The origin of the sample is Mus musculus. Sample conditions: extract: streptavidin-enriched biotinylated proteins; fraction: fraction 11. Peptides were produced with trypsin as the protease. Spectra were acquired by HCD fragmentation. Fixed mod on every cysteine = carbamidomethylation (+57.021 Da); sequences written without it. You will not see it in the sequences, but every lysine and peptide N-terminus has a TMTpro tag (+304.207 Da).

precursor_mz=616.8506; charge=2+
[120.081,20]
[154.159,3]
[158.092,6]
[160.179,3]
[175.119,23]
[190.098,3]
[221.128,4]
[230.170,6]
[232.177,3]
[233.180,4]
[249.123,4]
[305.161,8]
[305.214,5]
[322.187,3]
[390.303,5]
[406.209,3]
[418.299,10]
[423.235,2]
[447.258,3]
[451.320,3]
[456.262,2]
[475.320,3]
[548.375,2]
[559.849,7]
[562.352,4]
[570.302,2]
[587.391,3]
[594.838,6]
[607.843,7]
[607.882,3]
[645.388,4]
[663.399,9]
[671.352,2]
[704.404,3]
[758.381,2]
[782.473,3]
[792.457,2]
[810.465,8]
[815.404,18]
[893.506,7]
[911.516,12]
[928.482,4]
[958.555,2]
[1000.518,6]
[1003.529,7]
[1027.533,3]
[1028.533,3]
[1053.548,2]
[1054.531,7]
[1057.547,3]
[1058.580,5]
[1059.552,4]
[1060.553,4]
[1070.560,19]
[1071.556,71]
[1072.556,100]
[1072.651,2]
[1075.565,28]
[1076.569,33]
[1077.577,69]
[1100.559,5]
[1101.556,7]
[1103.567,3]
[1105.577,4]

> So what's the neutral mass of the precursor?
It is 1231.687 Da, since (m/z − 1.00728) × 2 gives that value.

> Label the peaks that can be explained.
mz,ion
120.081,immonium F
158.092,y1-NH3
175.119,y1
305.161,y2-NH3
305.214,cleaved tag
322.187,y2
390.303,a1
406.209,y3-NH3
418.299,b1
423.235,y3
475.320,b2
562.352,b3
570.302,y4
607.843,p-H2O²⁺
645.388,b4-H2O
663.399,b4
671.352,y5
758.381,y6
782.473,a5
792.457,b5-H2O
810.465,b5
815.404,y7
893.506,b6-H2O
911.516,b6
1058.580,b7

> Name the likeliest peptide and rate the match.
{"LGSTFTFR": "very strong, 99%"}

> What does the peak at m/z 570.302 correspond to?
That's y4 at m/z 570.302, in other words the last 4 residues (FTFR), charge 1+.

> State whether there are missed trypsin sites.
Missed cleavages: none.

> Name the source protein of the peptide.
Kinesin-like protein KIF1A (Kif1a, P33173), residues 995 to 1002.

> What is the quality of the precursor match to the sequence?
Using the theoretical m/z of 616.8516, one obtains an error of -1.6 ppm.